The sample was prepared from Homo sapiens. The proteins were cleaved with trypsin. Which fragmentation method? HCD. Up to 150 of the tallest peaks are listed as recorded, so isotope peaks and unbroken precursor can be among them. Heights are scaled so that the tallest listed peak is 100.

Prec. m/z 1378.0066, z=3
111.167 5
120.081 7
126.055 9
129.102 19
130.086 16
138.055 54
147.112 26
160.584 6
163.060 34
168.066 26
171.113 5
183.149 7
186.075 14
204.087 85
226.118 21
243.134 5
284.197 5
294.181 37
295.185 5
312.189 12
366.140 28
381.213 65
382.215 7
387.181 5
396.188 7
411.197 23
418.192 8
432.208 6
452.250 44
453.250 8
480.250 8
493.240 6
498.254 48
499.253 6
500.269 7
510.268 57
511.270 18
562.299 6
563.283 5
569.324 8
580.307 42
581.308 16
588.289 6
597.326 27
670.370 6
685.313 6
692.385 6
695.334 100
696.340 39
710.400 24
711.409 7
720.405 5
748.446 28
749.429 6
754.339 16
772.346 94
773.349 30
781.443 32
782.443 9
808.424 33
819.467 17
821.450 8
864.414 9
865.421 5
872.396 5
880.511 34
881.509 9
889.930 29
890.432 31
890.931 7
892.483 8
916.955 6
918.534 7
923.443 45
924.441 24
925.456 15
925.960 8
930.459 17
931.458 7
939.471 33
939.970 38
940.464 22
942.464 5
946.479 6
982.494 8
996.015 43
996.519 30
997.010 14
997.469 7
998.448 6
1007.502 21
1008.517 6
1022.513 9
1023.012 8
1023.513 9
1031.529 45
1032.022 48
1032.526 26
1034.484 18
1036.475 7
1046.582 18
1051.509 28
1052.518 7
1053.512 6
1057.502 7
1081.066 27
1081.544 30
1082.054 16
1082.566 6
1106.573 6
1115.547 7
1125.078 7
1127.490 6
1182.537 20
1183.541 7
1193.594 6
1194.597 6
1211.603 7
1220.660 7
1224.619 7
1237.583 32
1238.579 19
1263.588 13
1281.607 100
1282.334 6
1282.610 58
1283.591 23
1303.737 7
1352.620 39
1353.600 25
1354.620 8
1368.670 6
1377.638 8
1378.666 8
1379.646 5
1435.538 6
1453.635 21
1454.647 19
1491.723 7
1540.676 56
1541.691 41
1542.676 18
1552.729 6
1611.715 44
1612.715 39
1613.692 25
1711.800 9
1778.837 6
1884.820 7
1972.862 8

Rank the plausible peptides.
SKDSPAGEPQGQVPLTADVLAVSSSVASTDWQDIDQASFK [99%]

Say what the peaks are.
120.081 (imm F), 129.102 (y1-18), 130.086 (y1-17), 147.112 (y1), 171.113 (internal-AV), 226.118 (internal-PQ), 284.197 (internal-VLA), 294.181 (y2), 295.185 (y2 13C), 312.189 (internal-PLT), 381.213 (y3), 382.215 (y3 13C), 411.197 (internal-PQGQ), 418.192 (b4), 452.250 (y4), 453.250 (y4 13C), 498.254 (internal-PLTAD), 499.253 (internal-PLTAD 13C), 510.268 (internal-PQGQV), 511.270 (internal-PQGQV 13C), 562.299 (y5-18), 563.283 (y5-17), 580.307 (y5), 581.308 (y5 13C), 597.326 (internal-PLTADV), 695.334 (y6), 696.340 (y6 13C), 754.339 (b8-18), 772.346 (b8), 773.349 (b8 13C), 808.424 (y7), 889.930 (b18^2+), 890.432 (b18^2+ 13C), 890.931 (b18^2+ 13C2), 923.443 (y8), 924.441 (y8 13C), 930.459 (b19-18^2+), 939.471 (b19^2+), 939.970 (b19^2+ 13C), 940.464 (b19^2+ 13C2), 996.015 (b20^2+), 996.519 (b20^2+ 13C), 997.469 (b10), 1022.513 (b21-18^2+), 1023.012 (b21-18^2+ 13C), 1023.513 (b21-18^2+ 13C2), 1031.529 (b21^2+), 1032.022 (b21^2+ 13C), 1032.526 (b21^2+ 13C2), 1034.484 (y9-17), 1036.475 (b11-18), 1051.509 (y9), 1052.518 (y9 13C), 1053.512 (y9 13C2), 1081.066 (b22^2+), 1182.537 (b12), 1183.541 (b12 13C), 1211.603 (b25^2+), 1237.583 (y10), 1238.579 (y10 13C), 1263.588 (b13-18), 1281.607 (b13), 1282.610 (b13 13C), 1352.620 (y11), 1368.670 (y26-18^2+), 1453.635 (y12), 1454.647 (y12 13C), 1491.723 (b15), 1540.676 (y13), 1541.691 (y13 13C), 1611.715 (y14), 1612.715 (y14 13C), 1778.837 (b18)

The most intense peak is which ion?
Ion b13 is the peak at m/z 1281.607: the first 13 residues (SKDSPAGEPQGQV), charge 1+.

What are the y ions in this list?
y1, y2, y3, y4, y5, y6, y7, y8, y9, y10, y11, y12, y13 and y14.

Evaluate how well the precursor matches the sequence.
The calculated m/z comes out at 1378.0046, for an error of +1.4 ppm.